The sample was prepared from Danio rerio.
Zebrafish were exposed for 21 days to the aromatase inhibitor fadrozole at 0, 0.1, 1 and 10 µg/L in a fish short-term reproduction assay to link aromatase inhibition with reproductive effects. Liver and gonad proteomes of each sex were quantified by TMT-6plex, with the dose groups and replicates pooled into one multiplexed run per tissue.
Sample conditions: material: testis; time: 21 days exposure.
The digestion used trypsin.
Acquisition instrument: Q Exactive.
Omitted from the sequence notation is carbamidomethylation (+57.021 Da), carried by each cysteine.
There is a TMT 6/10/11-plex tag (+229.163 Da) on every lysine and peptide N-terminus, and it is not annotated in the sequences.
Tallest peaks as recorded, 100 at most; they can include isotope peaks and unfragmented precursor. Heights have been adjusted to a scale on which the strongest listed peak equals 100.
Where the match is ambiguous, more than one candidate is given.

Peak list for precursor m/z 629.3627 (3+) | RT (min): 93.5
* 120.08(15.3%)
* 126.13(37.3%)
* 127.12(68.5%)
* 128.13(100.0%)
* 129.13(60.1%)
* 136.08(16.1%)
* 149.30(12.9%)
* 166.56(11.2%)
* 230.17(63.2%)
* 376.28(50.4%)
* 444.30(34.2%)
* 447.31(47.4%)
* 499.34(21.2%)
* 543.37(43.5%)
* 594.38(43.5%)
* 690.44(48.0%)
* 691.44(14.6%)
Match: LTVFVQDPYFAK - 0.99
Mods: only the fixed ones
Chemical formula: C86[13C]8H142N16[15N]2O22
Monoisotopic mass: 1885.0755 Da
Precursor error: -4.9 ppm
Share of listed intensity explained: 93%
Bonds covered: 6 of 11
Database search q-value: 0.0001
Neutral mass: 1885.066 Da
Peak annotations: 120.08 -> F immonium, 126.13 -> tag reporter, 127.12 -> tag reporter, 128.13 -> tag reporter, 129.13 -> tag reporter, 136.08 -> Y immonium, 230.17 -> tag ion, 376.28 -> y(1), 444.30 -> b(2), 447.31 -> y(2), 543.37 -> b(3), 594.38 -> y(3), 690.44 -> b(4), 691.44 -> b(4) 13C